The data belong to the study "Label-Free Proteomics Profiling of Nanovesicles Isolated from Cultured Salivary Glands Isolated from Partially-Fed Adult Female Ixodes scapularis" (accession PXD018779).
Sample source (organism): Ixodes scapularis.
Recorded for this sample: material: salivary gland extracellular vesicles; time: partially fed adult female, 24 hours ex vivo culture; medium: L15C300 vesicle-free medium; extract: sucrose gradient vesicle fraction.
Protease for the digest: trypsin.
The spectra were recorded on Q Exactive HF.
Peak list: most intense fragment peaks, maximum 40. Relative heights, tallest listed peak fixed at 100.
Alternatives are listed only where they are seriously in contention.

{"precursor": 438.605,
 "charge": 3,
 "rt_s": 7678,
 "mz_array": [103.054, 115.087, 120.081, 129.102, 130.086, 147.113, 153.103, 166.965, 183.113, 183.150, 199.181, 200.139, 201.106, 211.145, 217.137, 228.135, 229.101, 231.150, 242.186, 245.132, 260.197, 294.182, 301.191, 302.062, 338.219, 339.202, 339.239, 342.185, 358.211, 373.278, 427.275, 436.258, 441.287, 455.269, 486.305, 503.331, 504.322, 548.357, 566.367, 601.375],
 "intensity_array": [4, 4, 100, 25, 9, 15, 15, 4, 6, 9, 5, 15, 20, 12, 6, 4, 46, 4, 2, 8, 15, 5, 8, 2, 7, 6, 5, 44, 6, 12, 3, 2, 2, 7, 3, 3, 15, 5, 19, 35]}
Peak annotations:
F immonium	120.08
int. PM	229.10
int. PML	342.19
y5	601.38
y1-H2O	129.10
int. PM-CO	201.11
b5	566.37
y4	504.32
y1	147.11
y2	260.20
a2	200.14
y3	373.28
int. PL	211.15
y1-NH3	130.09
int. PL-CO	183.15
int. ML	245.13
y5²⁺	301.19
b3-H2O	338.22
int. PLFP	455.27
b3-NH3	339.20
int. ML-CO	217.14
int. PLF	358.21
b5-H2O	548.36
int. LKP	339.24
b2	228.14
int. KPLF	486.31
b4-NH3	436.26
y2-H2O	242.19
Hits: {"NLKPLFPMLLK": "high"}
Chemical formula: C64H108N14O13S; Intensity explained: 89%; Bonds covered: 7 of 10; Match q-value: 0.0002; Observed mass: 1312.793 Da; Residues whose order the peaks leave open: N1-L2, K3-L5